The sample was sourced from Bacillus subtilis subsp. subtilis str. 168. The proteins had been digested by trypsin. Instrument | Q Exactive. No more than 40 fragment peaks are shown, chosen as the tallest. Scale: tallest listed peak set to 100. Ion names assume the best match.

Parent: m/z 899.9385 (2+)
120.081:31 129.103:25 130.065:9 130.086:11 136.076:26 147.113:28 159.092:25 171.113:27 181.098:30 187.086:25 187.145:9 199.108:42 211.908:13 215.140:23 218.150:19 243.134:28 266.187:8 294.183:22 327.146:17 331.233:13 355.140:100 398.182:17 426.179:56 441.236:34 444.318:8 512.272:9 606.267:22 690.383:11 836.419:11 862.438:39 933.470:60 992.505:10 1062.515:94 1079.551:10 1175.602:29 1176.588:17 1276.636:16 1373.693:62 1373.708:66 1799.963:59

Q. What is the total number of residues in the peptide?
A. The peptide has 17 residues.

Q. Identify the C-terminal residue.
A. Lysine, i.e. K.

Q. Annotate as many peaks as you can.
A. y1 +K 147.11, y2 +A 218.15, y3 +L 331.23, y4 +L 444.32, y6 +MD 690.38, y8 +GD 862.44, y9 +A 933.47, y10 +E 1062.52, y11 +I 1175.60, y12 +T 1276.64, y13 +P 1373.69, b3 +[Gln->pyro-Glu]-QGW 355.14, b4 +A 426.18, y1-H2O 129.10, y1-NH3 130.09, b6-H2O 606.27, a3 327.15, a4 398.18, int. PT-CO 171.11, int. PT-H2O 181.10, int. TI-CO 187.15, int. PT 199.11, int. TI 215.14, int. IE 243.13, int. PTIE 441.24, int. PTIEA 512.27, imm W 159.09

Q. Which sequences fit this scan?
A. [Gln->pyro-Glu]-QGWAPTIEAGDMDLLAK, 99%

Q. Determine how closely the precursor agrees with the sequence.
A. Error in ppm: +1.0 (calculated m/z 899.9376).

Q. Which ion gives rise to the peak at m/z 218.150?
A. At m/z 218.150 the ion is y2, which denotes the last 2 residues (AK), charge 1+.